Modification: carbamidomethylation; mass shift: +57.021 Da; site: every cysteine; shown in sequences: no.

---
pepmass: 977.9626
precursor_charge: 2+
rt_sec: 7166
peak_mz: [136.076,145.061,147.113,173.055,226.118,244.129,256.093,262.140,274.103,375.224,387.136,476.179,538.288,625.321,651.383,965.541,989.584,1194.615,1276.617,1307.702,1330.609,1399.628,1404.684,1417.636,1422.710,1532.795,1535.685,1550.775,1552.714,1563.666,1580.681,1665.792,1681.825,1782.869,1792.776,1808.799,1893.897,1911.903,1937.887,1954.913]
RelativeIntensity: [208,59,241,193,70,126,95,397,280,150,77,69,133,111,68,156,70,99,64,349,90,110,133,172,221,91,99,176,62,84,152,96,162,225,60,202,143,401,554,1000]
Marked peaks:
m/z 147.11: y1 +K
m/z 262.14: y2 +D
m/z 375.22: y3 +L
m/z 538.29: y4 +Y
m/z 625.32: y5 +S
m/z 965.54: y8 +RLA
m/z 1194.62: y10 +ND
m/z 1307.70: y11 +L
m/z 1422.71: y12 +D
m/z 1550.78: y13 +Q
m/z 1681.83: y14 +M
m/z 1782.87: y15 +T
m/z 173.06: b1 +[Carbamyl]-E
m/z 274.10: b2 +T
m/z 1330.61: b11
m/z 1417.64: b12 +S
m/z 1580.68: b13 +Y
m/z 1808.80: b15 +LD
m/z 244.13: y2-H2O
m/z 256.09: b2-H2O
m/z 387.14: b3-H2O
m/z 1399.63: b12-H2O
m/z 1563.67: b13-NH3
m/z 145.06: a1
m/z 1552.71: a13
m/z 1954.91: precursor
m/z 476.18: internal TMQD
m/z 136.08: Imm-Y
Assignment: [Carbamyl]-ETMQDLNDRLASYLDK
Match probability: 0.90
Modified residues: carbamylation on the N-terminus | Formula: C81H131N23O31S | Monoisotopic mass: 1953.9102 Da | Error: +0.2 ppm | Intensity explained: 75% | Bond coverage: 12 of 15 | Protein: Keratin, type I cytoskeletal 18 (Krt18, Q5BJY9) | Residues: 74-89 | Observed mass: 1953.911 Da

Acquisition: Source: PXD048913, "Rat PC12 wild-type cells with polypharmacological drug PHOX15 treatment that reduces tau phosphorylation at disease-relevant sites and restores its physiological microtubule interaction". This one is from Rattus norvegicus. The study tests whether the 2-phenyloxazole compound PHOX15, which inhibits tau aggregation and the tau kinases GSK3β and Cdk5, changes protein levels and phosphorylation in neuronal cells. Neuronally differentiated rat PC12 cells were treated with PHOX15 or DMSO carrier and analysed by label-free proteomics and TiO2-enriched phosphoproteomics. NGF-differentiated PC12 cells were lysed in 8 M urea, reduced, alkylated and digested with trypsin/Lys-C; phosphopeptides were enriched with TiO2. Nano-LC on a PepMap C18 column, 180 min gradient, Q Exactive, label-free quantification. The peptides come from proteins digested with trypsin. Analysis was carried out on Q Exactive.